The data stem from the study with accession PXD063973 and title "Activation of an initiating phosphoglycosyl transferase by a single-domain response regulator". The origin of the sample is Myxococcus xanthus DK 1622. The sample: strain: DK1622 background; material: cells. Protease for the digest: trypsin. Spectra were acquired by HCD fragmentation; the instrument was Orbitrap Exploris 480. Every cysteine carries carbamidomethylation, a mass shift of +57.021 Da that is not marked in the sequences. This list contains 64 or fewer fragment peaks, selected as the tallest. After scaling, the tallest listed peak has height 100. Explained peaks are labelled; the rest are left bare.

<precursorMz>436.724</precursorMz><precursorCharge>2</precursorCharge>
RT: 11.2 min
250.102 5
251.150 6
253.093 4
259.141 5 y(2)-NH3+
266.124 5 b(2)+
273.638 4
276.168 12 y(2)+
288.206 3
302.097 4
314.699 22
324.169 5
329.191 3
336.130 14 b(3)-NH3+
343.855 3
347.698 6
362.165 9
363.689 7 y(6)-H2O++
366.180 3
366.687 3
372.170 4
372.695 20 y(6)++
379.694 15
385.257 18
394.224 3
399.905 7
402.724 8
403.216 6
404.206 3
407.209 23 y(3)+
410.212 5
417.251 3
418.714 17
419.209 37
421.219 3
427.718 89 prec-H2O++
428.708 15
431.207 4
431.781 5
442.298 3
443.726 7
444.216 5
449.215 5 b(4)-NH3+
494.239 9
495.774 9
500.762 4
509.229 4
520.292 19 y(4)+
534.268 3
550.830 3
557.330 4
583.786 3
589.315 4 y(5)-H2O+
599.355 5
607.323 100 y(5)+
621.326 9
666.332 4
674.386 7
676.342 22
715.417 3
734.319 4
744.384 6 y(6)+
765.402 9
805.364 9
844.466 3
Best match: QHSLMTR
Reliability: 0.98
Modified residues: none; Theoretical neutral mass: 871.4334 Da; Explained intensity: 46%; Backbone bonds with an ion: 5 of 6; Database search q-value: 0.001; Specificity: one end was not made by the enzyme